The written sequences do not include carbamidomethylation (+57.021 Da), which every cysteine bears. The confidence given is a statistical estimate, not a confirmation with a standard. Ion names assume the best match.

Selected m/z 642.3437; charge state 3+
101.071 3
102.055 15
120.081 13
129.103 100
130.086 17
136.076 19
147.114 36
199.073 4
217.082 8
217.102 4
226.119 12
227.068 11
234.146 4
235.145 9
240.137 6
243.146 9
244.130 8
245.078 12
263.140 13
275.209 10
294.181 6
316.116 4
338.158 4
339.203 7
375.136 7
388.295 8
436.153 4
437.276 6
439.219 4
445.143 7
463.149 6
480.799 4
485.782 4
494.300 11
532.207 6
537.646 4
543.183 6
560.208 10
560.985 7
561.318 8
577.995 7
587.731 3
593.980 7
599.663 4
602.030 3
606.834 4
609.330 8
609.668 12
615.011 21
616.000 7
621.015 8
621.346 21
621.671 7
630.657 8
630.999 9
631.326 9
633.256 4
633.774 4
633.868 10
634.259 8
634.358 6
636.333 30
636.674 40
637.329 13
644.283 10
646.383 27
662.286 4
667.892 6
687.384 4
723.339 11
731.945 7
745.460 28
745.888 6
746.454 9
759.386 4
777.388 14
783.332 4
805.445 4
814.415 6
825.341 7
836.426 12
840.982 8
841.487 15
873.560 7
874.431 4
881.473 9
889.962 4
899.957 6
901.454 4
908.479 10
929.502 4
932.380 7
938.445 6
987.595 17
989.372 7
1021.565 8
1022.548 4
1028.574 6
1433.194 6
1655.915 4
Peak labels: [(102.055, "a1"), (129.103, "y1-H2O"), (130.086, "y1-NH3"), (136.076, "imm(Y)"), (147.114, "y1"), (217.082, "a2"), (227.068, "b2-H2O"), (245.078, "b2"), (275.209, "y2"), (316.116, "b3"), (388.295, "y3"), (437.276, "y7++"), (445.143, "b4-H2O"), (463.149, "b4"), (485.782, "y8-NH3++"), (494.300, "y8++"), (560.985, "y14+++"), (561.318, "y14+++ 13C"), (621.015, "p-CH4SO+++"), (631.326, "b11-H2O++"), (636.333, "p-H2O+++"), (636.674, "p-NH3+++"), (644.283, "b6-H2O"), (646.383, "y5"), (662.286, "b6"), (667.892, "y11++"), (731.945, "y12++"), (745.460, "y6"), (805.445, "y13++"), (825.341, "b7"), (840.982, "y14++"), (841.487, "y14++ 13C"), (873.560, "y7"), (874.431, "b8-CH4SO"), (889.962, "b15++"), (938.445, "b8"), (987.595, "y8")]
Top hit: EDAM(ox)KAYINKVEELKK
Posterior probability: 99%
Modifications: oxidation on M4
Elemental formula: C84H141N21O28S
Intensity explained: 54%
Bonds covered: 13 of 15
Taxon: Homo sapiens

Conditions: The sample under study is from Homo sapiens. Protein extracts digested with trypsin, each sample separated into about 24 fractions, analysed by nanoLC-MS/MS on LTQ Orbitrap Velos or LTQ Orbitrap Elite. Proteolysis was carried out with trypsin. These are HCD spectra.